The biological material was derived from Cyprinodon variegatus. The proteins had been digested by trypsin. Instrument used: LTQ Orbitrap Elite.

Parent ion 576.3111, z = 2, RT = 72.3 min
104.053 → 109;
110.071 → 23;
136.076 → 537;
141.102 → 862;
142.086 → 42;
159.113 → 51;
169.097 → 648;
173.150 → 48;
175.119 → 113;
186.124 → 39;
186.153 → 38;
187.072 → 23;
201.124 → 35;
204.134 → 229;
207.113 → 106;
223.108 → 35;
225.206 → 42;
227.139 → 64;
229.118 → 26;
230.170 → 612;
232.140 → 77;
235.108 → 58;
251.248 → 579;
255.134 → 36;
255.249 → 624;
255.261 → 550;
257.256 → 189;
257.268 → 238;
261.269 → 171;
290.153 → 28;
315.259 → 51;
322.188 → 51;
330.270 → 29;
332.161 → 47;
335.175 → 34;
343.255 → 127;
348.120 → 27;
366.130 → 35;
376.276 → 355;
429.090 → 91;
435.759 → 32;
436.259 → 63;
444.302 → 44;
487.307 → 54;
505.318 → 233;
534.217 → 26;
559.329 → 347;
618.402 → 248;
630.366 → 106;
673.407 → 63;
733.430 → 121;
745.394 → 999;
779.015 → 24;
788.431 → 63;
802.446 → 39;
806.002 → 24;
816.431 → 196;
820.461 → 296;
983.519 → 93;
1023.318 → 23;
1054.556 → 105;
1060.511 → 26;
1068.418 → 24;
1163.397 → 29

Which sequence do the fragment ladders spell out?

With m/z 576.3111 and charge 2+, the precursor has a neutral mass of 1150.608 Da.

y series, read from the C-terminus, beginning at water plus a proton (19.018):
y1 376.276: +357.258 = K(+229.16)
y2 505.318: +129.042 = E
y3 618.402: +113.084 = L/I
y4 733.430: +115.028 = D
y5 820.461: +87.031 = S
y6 983.519: +163.058 = Y
y7 1054.556: +71.037 = A
Mass difference, last y ion to MH+: 97.06 = P

b ladder as read from the N-terminus, with a proton (1.007) as the base:
b2 169.097: +168.090 = a gap consistent with A + P
b3 332.161: +163.064 = Y
b5 534.217: +202.056 = a gap consistent with D + S
(MH+ - H2O) less the final b ion: 599.39 = a gap, not read here

The peptide that matches is PAYSDLEK[TMT6plex], with a calculated mass of 1150.607 Da. Telling L from I takes more than these masses.

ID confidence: 0.99
Peak annotations: 376.276 [y1 +K[TMT6plex]]; 505.318 [y2 +E]; 618.402 [y3 +L]; 733.430 [y4 +D]; 820.461 [y5 +S]; 983.519 [y6 +Y]; 1054.556 [y7 +A]; 169.097 [b2 +PA]; 332.161 [b3 +Y]; 534.217 [b5 +SD]; 487.307 [y2-H2O]; 802.446 [y5-H2O]; 141.102 [a2]; 348.120 [int YSD-H2O]; 366.130 [int YSD]; 136.076 [Imm-Y]; 230.170 [intact tag]